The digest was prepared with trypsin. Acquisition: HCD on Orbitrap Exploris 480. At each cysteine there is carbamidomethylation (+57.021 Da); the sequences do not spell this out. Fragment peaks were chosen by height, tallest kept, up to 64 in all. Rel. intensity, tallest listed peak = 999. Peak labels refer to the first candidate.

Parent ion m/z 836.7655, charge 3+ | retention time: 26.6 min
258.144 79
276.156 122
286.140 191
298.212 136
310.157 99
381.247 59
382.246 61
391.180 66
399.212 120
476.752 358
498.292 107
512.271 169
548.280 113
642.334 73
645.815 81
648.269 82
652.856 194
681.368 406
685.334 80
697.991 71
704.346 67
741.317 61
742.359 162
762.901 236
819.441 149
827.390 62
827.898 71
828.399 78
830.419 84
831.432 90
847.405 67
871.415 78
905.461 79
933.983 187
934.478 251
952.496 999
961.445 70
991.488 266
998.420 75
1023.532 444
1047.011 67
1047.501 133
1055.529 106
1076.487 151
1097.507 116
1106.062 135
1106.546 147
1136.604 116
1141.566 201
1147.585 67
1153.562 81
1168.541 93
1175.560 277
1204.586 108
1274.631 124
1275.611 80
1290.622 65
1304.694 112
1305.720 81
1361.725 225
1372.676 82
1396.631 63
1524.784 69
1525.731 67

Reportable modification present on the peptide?
The answer is no.

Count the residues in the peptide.
A total of 26 residues.

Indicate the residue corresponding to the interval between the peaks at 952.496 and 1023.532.
The residue matching the gap of 71.036 is alanine (A), residue mass 71.037.

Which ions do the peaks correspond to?
internal-GDL (286.140), b_3 (298.212), b_4-H2O (381.247), y_10++ (476.752), y_11++ (512.271), y_6 (548.280), y_14++ (652.856), y_15++ (681.368), y_7 (685.334), y_8 (742.359), y_16++ (762.901), y_17++ (819.441), b_9 (871.415), y_19++ (905.461), y_20++ (933.983), y_10-H2O (934.478), y_10 (952.496), y_21++ (991.488), y_11 (1023.532), y_22-NH3++ (1047.011), y_22++ (1055.529), y_12 (1136.604), y_24++ (1141.566), b_12 (1204.586), y_14 (1304.694), y_15 (1361.725), b_14 (1372.676), y_16 (1524.784)

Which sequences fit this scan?
LLATQDGGDLYGPALAPLGHASGASR (99%)

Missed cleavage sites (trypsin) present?
No site was missed.

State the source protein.
histidine kinase (HNV28_06450, A0A7Y4MQZ3), residues 169 to 194; it is shared, with other genes numbering 1.

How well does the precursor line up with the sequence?
Since the calculated m/z is 836.7662, the error works out to -0.9 ppm.

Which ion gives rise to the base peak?
At m/z 952.496 the ion is y_10, which denotes the last 10 residues (PLGHASGASR), charge 1+.